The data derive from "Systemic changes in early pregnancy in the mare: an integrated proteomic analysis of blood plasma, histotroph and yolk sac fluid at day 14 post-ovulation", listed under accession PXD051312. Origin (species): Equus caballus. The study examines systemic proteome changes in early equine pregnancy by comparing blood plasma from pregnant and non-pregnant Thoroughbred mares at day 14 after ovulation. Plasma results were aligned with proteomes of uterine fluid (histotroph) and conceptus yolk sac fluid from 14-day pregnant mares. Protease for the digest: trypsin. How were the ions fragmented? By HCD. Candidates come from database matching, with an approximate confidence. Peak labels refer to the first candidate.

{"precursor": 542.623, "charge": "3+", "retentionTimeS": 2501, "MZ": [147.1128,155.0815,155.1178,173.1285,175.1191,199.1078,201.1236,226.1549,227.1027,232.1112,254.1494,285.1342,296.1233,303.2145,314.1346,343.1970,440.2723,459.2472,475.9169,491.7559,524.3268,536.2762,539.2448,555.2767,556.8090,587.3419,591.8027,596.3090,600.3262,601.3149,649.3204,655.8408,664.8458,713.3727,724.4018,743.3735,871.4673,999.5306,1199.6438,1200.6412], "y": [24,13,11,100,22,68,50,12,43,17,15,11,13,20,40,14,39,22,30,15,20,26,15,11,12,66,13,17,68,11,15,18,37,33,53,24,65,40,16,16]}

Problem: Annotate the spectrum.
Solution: 147.1128 y1, 303.2145 y2, 440.2723 y3, 587.3419 y4, 724.4018 y5, 871.4673 y6, 999.5306 y7, 556.8090 y8^2, 1199.6438 y9, 600.3262 y9^2, 664.8458 y10^2, 713.3727 y11^2, 475.9169 y11^3, 201.1236 b2, 491.7559 y7-NH3^2, 655.8408 y10-H2O^2, 173.1285 a2, 199.1078 int. TP, 227.1027 int. PE, 285.1342 int. FH, 296.1233 int. PES-H2O, 314.1346 int. PES, 555.2767 int. PESLQ, 1200.6412 y9 13C

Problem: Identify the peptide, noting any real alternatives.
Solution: VTPESLQFHFHRK
ID confidence: very high, 99%
Alternative assignments: none in contention